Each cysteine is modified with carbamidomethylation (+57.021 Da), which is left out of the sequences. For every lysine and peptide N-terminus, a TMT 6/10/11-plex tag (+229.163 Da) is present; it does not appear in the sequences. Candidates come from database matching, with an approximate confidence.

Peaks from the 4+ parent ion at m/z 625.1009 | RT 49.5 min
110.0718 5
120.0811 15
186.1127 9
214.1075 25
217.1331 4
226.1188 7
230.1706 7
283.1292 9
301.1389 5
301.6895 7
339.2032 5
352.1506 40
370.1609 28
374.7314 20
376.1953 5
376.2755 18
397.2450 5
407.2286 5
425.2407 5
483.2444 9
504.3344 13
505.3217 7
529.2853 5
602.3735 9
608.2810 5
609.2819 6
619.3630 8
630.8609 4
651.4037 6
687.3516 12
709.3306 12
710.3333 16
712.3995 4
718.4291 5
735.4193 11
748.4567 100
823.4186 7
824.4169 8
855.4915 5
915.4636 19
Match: SPDTGLDLPQLLYHVENK
Confidence in the match: 90%
Modifications: only the fixed ones
Formula: C107[13C]8H183N25[15N]2O34
Calculated monoisotopic mass: 2496.3630 Da
Explained intensity: 19%
Cleavages seen: 8 of 17
From protein: inositol-1,4-bisphosphate 1-phosphatase (Inpp1, A0ABK0LV86)
Protein positions: 385-402
Taxon: Rattus norvegicus
Fragment annotation: 376.2755 = y1; 619.3630 = y3; 718.4291 = y4; 855.4915 = y5; 735.4193 = y10++; 529.2853 = b3; 687.3516 = b5; 915.4636 = b7; 110.0718 = imm(H); 230.1706 = whole tag

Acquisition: The biological source of the sample is Rattus norvegicus. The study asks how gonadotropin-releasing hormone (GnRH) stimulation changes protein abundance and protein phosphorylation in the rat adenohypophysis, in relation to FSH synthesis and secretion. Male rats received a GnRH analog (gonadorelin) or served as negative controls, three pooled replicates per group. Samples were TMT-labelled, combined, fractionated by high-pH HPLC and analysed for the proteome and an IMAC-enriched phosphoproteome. Sample conditions: material: adenohypophysis; multiplexed conditions: negative control and GnRH (gonadorelin) treated. Protease for the digest: trypsin. The instrument was Q Exactive HF, and the fragmentation method was HCD.